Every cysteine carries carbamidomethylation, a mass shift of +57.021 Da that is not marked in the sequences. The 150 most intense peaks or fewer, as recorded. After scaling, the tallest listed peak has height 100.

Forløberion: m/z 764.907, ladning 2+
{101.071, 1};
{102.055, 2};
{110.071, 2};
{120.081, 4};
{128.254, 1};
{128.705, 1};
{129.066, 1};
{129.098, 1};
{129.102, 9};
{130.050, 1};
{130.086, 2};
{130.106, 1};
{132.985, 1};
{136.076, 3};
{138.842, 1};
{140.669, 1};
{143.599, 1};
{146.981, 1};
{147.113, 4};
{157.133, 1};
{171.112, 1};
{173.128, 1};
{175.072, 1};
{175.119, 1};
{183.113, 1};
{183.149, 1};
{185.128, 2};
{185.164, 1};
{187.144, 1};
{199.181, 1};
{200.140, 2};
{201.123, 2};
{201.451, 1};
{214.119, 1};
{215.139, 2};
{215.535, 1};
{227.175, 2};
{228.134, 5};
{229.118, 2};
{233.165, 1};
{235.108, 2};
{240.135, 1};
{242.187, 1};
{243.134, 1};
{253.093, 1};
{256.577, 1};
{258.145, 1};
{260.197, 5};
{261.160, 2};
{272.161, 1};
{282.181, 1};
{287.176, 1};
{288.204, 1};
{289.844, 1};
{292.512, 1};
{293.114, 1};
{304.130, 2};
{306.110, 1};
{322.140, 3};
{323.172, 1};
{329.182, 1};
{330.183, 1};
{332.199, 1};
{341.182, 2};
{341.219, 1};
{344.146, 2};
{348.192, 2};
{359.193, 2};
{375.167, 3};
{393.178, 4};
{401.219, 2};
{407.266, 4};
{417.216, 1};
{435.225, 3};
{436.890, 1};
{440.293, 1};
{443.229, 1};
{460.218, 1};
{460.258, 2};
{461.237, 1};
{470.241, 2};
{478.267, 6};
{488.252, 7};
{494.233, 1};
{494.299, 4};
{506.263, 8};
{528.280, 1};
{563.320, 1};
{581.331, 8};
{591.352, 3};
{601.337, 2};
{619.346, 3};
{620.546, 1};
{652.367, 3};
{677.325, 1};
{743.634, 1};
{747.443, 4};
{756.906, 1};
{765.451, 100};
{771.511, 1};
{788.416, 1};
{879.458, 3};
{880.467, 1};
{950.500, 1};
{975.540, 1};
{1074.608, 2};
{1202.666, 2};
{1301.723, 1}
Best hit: MKN(+0.98)ILGS(+79.97)LALFLK, 0.99
Formula: C68H118N15O20PS
Theoretical neutral mass: 1527.8136 Da
Residues whose order the peaks leave open: M1-N3, G6-L10
Labelled peaks: 147.113 -> y1 +K, 260.197 -> y2 +L, 407.266 -> y3 +F, 375.167 -> b3 +MKN(+0.98), 488.252 -> b4 +I, 601.337 -> b5 +L, 129.102 -> y1-H2O, 130.086 -> y1-NH3, 242.187 -> y2-H2O, 470.241 -> b4-H2O, 460.258 -> a4, 120.081 -> F immonium, 130.106 -> y1-H2O iso1

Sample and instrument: This one is from Borreliella burgdorferi. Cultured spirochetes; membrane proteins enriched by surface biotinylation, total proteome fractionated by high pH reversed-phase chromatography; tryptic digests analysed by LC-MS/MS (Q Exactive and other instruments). Experimental condition: run type: fraction series; strain: B31-5A4; extract: total proteome, high pH reversed-phase fractionation; fraction: fraction 7.